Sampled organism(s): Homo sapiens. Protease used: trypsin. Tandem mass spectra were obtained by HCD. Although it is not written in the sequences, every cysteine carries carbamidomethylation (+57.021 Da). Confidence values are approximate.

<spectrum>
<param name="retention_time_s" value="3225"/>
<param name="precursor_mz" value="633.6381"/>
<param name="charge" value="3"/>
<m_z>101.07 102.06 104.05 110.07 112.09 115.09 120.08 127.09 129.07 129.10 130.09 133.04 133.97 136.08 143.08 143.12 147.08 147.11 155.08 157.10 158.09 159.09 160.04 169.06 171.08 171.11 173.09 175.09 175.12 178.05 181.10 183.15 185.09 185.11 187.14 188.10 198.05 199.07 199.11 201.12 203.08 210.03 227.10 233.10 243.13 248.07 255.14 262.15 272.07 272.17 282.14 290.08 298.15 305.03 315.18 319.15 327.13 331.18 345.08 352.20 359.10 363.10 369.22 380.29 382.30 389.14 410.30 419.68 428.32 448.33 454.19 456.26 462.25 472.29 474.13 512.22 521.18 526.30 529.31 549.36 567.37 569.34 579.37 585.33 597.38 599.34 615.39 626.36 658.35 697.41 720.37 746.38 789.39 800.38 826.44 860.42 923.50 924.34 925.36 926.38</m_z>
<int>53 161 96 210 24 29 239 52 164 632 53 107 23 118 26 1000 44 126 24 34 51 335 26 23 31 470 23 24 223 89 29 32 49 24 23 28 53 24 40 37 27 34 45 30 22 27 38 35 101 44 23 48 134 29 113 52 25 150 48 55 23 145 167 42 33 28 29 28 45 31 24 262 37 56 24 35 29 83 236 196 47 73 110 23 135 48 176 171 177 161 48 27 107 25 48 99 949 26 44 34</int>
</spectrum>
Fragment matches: 175.12: y_1, 272.17: y_2, 369.22: y_3, 185.11: y_3^2, 456.26: y_4, 569.34: y_5, 626.36: y_6, 697.41: y_7, 826.44: y_8, 923.50: y_9, 462.25: y_9^2, 526.30: y_10^2, 720.37: y_13^2, 800.38: y_14^2, 171.11: b_2, 158.09: y_1-NH3, 255.14: y_2-NH3, 352.20: y_3-NH3, 282.14: b_3-H2O, 143.12: a_2, 101.07: internal-AG-CO, 129.07: internal-AG, 157.10: internal-SP-CO, 185.09: internal-SP, 199.11: internal-PE-CO, 201.12: internal-LS, 227.10: internal-PE, 248.07: internal-CS, 272.07: internal-EC-H2O, 290.08: internal-EC, 315.18: internal-WK, 345.08: internal-CSD-H2O, 363.10: internal-CSD, 389.14: internal-SDW, 102.06: imm(E), 112.09: imm(R-NH3), 133.04: imm(C(cam)), 159.09: imm(W)
Top hit: GLECSDWKPEAGLSPPR (confidence 99%)
PTMs: only the fixed ones
Chemical formula: C82H127N23O27S
Theoretical neutral mass: 1897.8992 Da
Intensity explained: 55%
Source protein: Transcription elongation factor A protein 3 (TCEA3, O75764)
Position in protein: 102-118